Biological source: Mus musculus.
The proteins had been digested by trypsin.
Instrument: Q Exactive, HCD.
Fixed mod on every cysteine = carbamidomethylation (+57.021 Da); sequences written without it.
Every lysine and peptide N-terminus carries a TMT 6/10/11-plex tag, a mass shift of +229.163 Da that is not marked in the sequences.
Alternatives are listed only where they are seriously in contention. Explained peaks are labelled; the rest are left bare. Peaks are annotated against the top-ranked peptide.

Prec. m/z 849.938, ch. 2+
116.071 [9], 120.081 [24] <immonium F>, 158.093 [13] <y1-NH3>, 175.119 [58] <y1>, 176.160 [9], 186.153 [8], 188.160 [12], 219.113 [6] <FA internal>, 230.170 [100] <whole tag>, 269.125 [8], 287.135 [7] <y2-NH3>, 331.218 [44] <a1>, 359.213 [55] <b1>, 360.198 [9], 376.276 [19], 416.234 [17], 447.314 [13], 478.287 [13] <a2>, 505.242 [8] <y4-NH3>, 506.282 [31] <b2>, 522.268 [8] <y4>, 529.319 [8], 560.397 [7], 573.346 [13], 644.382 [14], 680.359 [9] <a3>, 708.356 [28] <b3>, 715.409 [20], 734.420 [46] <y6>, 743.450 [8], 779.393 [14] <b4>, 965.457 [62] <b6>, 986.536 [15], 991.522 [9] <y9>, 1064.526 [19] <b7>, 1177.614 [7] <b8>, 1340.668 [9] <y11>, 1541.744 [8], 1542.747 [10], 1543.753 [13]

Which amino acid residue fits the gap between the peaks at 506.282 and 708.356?
That is a gap of 202.074, so it matches tryptophan (W) with oxidation (residue mass 202.074).

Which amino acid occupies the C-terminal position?
The residue is arginine (R).

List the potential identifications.
EFW[Oxidation]AADVIFAER
How sure: 90%

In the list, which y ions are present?
y1, y4, y6, y9 and y11.

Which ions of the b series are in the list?
b1, b2, b3, b4, b6, b7 and b8.

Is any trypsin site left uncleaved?
There are none.